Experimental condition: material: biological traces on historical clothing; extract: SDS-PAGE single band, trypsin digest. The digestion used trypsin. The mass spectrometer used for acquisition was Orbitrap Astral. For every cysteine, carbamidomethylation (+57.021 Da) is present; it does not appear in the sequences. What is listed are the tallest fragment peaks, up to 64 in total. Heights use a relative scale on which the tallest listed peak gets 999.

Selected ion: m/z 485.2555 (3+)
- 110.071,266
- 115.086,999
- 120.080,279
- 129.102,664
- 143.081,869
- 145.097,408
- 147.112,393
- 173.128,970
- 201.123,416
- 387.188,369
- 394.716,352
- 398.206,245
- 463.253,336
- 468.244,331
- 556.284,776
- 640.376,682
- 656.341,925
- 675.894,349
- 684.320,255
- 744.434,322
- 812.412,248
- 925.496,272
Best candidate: AASIADLKTDSSFK [0.99]
Mods: none; Elemental formula: C63H104N16O23; Intensity explained: 76%; Bonds covered: 7 of 13; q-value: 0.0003; Residues whose order the peaks leave open: S3-I4, A5-D6, T9-D10, S11-F13
Peak assignments:
  115.086 a2
  173.128 SI-CO internal
  656.341 y12^2
  143.081 b2
  556.284 y10^2
  129.102 y1-H2O
  201.123 SI internal
  147.112 y1
  387.188 SIAD internal
  463.253 y8^2
  468.244 y4
  120.080 imm. F
  925.496 y8
  684.320 y6
  812.412 y7